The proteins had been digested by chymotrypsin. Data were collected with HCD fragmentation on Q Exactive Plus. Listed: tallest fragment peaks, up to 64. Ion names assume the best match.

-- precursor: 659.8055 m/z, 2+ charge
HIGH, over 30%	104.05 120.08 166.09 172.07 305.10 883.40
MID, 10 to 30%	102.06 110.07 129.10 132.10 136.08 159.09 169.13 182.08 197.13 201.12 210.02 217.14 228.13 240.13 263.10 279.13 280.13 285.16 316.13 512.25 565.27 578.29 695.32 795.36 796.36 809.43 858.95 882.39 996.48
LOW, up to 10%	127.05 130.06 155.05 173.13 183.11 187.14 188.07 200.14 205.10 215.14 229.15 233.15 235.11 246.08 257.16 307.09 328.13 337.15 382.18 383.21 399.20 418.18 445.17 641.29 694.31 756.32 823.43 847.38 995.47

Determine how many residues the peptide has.
11 residues in total.

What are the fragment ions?
166.09 (y1 +F), 280.13 (y2 +N), 172.07 (b2 +GN), 285.16 (b3 +L), 399.20 (b4 +N), 263.10 (y2-NH3), 155.05 (b2-NH3), 578.29 (b6-NH3), 257.16 (a3), 383.21 (internal PVW), 445.17 (internal WEE), 512.25 (internal PVWE), 641.29 (internal PVWEE), 102.06 (immonium E), 120.08 (immonium F), 159.09 (immonium W)

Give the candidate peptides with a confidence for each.
GNLNPVWEENF - 99%

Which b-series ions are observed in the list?
b2, b3 and b4.